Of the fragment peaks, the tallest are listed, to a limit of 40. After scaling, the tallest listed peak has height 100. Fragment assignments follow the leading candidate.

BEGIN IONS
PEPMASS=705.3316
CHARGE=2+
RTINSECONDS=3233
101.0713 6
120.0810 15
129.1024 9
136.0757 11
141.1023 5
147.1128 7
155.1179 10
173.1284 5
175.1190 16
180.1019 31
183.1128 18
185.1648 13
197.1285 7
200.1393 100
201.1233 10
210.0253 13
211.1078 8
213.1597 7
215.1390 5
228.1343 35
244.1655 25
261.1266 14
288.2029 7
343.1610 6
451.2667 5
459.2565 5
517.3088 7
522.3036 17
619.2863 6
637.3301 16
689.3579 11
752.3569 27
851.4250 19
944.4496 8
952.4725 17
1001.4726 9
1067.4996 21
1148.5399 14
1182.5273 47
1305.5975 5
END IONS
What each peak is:
175.1190 → y1 +R
288.2029 → y2 +L
451.2667 → y3 +Y
522.3036 → y4 +A
637.3301 → y5 +D
752.3569 → y6 +D
851.4250 → y7 +V
952.4725 → y8 +T
1067.4996 → y9 +D
1182.5273 → y10 +D
228.1343 → b2 +NL
343.1610 → b3 +D
211.1078 → b2-17
200.1393 → a2
173.1284 → int TV-28
183.1128 → int TV-18
201.1233 → int TV
136.0757 → imm. Y
Top hit: NLDDTVDDAYLR [near certain]
Molecular formula: C59H92N16O24
Theoretical neutral mass: 1408.6470 Da
Error: +1.1 ppm
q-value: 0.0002
Precursor neutral mass: 1408.649 Da

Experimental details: Species: Porites lobata. Sample conditions: material: coral fragment; extract: host S9 post-mitochondrial protein fraction, tryptic digest. Proteins were cut into peptides with trypsin. Acquisition details: instrument Q Exactive, fragmentation HCD.